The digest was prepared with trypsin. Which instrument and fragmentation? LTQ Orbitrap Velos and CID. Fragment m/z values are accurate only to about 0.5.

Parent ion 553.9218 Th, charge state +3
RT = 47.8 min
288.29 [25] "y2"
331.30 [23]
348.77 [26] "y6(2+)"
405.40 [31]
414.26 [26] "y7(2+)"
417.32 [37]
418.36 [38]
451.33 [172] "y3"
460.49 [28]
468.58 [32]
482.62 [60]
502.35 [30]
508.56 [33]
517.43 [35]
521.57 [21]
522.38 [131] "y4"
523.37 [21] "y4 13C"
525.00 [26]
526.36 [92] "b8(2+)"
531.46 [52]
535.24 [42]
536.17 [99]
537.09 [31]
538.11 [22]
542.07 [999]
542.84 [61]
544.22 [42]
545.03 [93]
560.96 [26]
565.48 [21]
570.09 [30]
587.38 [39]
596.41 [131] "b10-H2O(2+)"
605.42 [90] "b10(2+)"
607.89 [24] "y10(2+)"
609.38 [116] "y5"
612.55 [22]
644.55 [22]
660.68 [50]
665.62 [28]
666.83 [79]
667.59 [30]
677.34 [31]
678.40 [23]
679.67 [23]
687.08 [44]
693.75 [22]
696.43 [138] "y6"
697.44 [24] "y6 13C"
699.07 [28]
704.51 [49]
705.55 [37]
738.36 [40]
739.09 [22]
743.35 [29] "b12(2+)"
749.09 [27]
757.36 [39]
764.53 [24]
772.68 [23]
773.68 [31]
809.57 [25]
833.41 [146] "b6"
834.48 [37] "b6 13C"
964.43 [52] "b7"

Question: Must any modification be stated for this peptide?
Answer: No, none.

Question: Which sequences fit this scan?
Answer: KWMEEEMSSAYLR
Estimated confidence: 99%
Also possible: none found

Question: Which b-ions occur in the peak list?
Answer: b6, b7, b8, b10 and b12.

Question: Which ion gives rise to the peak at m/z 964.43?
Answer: It is b7 at m/z 964.43: the first 7 residues (KWMEEEM), charge 1+.

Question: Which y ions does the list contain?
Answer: y2, y3, y4, y5, y6, y7 and y10.

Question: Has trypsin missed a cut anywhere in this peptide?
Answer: Number missed: 1, directly after K1.